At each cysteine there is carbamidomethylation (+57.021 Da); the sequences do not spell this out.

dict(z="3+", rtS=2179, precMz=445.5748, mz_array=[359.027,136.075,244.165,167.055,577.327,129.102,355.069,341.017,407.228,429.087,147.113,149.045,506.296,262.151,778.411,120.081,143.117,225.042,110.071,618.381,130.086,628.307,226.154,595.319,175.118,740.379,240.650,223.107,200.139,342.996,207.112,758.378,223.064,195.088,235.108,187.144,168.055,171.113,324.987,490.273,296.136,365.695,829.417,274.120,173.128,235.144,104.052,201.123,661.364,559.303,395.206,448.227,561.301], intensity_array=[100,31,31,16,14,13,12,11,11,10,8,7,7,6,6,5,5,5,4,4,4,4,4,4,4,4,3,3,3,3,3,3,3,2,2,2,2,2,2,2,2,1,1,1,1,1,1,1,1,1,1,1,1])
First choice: VGHTLSYAVYPK
P(correct): 99%
Modifications: none
Chemical formula: C63H95N15O17
Theoretical neutral mass: 1333.7030 Da
Mass error: -0.3 ppm
Protein match: Microsomal glutathione S-transferase 1 (100115825, A0A7M6UP51)
Residues: 107-118
Identified fragments:
147.11: y1
244.17: y2
407.23: y3
506.30: y4
577.33: y5
395.21: b4
595.32: b6
758.38: b7
829.42: b8
130.09: y1-NH3
226.15: y2-H2O
490.27: b5-H2O
740.38: b7-H2O
129.10: a2
296.14: internal-GHT
110.07: immonium H
136.08: immonium Y

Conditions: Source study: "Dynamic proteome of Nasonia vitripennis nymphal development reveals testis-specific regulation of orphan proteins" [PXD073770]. Biological source: Nasonia vitripennis. Tissues crushed in liquid nitrogen, lysed in PBS with 0.1% SDS and protease inhibitors; 15 µg short-run SDS-PAGE, single band in-gel reduced, alkylated, trypsin-digested; label-free nanoLC-MS/MS on Q Exactive HF. The proteins had been digested by trypsin. The instrument was Q Exactive HF.